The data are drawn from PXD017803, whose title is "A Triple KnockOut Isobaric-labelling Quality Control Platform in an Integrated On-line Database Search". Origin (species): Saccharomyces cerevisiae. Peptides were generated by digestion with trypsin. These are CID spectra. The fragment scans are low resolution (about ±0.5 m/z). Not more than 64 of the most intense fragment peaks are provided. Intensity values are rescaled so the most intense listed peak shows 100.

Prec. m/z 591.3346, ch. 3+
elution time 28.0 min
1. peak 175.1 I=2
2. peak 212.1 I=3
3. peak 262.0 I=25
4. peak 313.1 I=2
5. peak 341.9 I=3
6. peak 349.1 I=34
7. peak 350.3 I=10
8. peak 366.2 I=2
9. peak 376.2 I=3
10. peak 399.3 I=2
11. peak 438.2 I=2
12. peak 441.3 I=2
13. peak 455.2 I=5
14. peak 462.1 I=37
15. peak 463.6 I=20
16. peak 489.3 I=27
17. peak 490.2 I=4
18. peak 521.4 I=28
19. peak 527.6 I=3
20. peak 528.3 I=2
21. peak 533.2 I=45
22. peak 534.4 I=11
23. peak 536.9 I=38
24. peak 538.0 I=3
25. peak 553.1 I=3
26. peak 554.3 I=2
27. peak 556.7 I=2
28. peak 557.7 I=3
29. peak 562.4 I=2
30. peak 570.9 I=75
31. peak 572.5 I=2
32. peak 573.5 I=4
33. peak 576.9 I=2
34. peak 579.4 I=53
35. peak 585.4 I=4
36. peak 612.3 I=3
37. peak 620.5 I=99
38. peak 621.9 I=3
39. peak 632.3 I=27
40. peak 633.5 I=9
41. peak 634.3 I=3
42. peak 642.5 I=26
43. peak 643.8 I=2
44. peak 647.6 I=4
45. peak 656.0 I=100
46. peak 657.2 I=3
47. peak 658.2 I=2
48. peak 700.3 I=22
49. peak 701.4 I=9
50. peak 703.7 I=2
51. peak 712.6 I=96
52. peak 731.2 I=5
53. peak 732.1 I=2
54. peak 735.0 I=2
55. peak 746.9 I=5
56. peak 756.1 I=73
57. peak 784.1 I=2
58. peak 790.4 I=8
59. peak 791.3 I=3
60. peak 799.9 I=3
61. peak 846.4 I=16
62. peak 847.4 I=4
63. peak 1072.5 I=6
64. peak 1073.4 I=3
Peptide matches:
1. [iTRAQ8plex]-AIPNPEDVVAISSR (prob. 99%)
Modifications: an iTRAQ 8-plex tag on the N-terminus
Calculated monoisotopic mass: 1770.9783 Da
Mass error: +2.1 ppm
Cleavages seen: 11 of 13
Order not shown by the fragments: P3-N4, P5-E6
Peaks accounted for:
175.1  y1
262.0  y2
349.1  y3
350.3  y3+i
376.2  b1
462.1  y4
463.6  b6(2+)
489.3  b2
490.2  b2+i
521.4  b7(2+)
533.2  y5
534.4  y5+i
536.9  y10(2+)
570.9  b8(2+)
620.5  b9(2+)
632.3  y6
633.5  y6+i
642.5  y12(2+)
656.0  b10(2+)
700.3  b4
701.4  b4+i
712.6  b11(2+)
731.2  y7
732.1  y7+i
746.9  b12-H2O(2+)
756.1  b12(2+)
790.4  b13-H2O(2+)
846.4  y8
847.4  y8+i
1072.5  y10
1073.4  y10+i